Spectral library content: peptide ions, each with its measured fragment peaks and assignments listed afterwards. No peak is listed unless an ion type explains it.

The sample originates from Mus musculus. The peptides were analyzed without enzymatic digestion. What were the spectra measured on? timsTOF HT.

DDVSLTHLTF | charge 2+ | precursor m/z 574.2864
231.062(26) = b2 | 267.132(11) = y2 | 302.136(10) = a3 | 330.126(20) = b3 |
352.198(34) = int. LTH | 399.148(16) = b4-H2O | 417.164(24) = b4 | 512.230(9) = b5-H2O |
517.273(12) = y4 | 530.241(9) = b5 | 618.323(19) = y5 | 750.348(9) = b7-H2O |
800.420(9) = y7-H2O | 818.440(100) = y7 | 881.432(10) = b8 | 917.497(17) = y8
Confidence: 0.99